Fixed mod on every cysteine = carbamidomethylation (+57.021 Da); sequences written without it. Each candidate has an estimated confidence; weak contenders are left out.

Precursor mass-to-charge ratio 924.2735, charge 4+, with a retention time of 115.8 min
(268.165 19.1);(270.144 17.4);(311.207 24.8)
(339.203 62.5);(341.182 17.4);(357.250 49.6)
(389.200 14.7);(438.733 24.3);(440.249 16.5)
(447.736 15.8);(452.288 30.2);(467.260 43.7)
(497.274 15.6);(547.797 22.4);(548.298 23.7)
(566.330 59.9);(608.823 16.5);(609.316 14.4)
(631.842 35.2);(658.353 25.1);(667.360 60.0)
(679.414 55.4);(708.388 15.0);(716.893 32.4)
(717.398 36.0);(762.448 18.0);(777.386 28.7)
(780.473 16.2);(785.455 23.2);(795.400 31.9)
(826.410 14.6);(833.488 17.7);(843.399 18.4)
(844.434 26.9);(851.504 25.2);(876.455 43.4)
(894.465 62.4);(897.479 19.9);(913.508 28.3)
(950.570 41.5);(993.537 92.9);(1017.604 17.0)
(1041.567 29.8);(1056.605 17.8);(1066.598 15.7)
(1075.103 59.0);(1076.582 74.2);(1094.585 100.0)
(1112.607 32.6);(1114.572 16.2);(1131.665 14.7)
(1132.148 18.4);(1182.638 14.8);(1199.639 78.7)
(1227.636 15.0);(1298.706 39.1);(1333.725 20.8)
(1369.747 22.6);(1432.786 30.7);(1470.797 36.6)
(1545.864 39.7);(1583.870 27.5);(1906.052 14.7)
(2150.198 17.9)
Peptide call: IHPSTASTVVTPAAVLPGLAQVITAVSAQQNSNLIPK
Assignment confidence: 0.99
PTMs: none; Precursor error: +5.0 ppm; Matched intensity: 76%; Protein match: Zinc fingers and homeoboxes protein 1 (ZHX1, Q9UKY1); Position in protein: 242-278; Taxon: Homo sapiens; Neutral mass: 3693.065 Da
Matched peaks:
  1094.585 b(11)
  993.537 b(10)
  1199.639 y(11)
  1076.582 b(11)-H2O
  339.203 internal PAAV
  894.465 b(9)
  667.360 b(14)++
  566.330 internal PGLAQV
  1075.103 y(21)++
  357.250 y(3)
  467.260 internal PGLAQ
  876.455 b(9)-H2O
  1545.864 b(16)
  1298.706 y(12)
  1470.797 y(14)
  717.398 b(15)++ isotope
  631.842 b(13)++
  1112.607 y(10)
  716.893 b(15)++
  795.400 b(8)
  1432.786 b(15)
  452.288 internal PAAVL
  1041.567 y(9)
  777.386 b(8)-H2O
  913.508 y(8)
  1583.870 y(15)
  658.353 b(14)-H2O++
  438.733 b(9)-H2O++
  548.298 y(10)-NH3++
  785.455 y(7)
  1369.747 y(13)
  547.797 b(11)++
  1333.725 b(14)
  268.165 internal LPG
  341.182 internal TPAA
  270.144 internal TPA
  447.736 b(9)++
  1066.598 y(21)-NH3++
  497.274 b(10)++
  389.200 b(8)-H2O++

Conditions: Biological source: Homo sapiens. Enzyme: trypsin. Fragmentation was done with HCD.